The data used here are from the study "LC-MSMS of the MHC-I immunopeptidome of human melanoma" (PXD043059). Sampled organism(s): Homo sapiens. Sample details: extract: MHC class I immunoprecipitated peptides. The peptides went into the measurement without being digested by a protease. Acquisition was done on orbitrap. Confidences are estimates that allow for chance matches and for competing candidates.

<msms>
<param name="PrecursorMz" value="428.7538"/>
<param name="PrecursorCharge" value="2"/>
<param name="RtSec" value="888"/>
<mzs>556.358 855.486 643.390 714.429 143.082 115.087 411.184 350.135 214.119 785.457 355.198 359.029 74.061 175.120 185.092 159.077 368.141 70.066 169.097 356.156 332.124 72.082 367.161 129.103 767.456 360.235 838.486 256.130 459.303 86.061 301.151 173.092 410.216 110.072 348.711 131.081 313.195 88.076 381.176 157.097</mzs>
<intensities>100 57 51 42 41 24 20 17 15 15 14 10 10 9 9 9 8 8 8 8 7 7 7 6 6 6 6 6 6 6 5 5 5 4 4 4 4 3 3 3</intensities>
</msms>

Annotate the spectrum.
y1 at 175.120, y3 at 360.235, y4 at 459.303, y5 at 556.358, y6 at 643.390, y7 at 714.429, b2 at 143.082, b3 at 214.119, b4 at 301.151, y6-18(2+) at 313.195, y7-18(2+) at 348.711, y8-18 at 767.456, a2 at 115.087, int(VG-28) at 129.103, int(AS-28) at 131.081, int(VG) at 157.097, int(AS) at 159.077, int(SP) at 185.092, int(ASP) at 256.130, int(ASPV) at 355.198, imm. P at 70.066, imm. V at 72.082

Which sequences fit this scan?
1. AAASPVGKR - 0.99

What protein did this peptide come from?
Lysine-specific demethylase 3B (KDM3B, Q7LBC6), residues 4 to 12.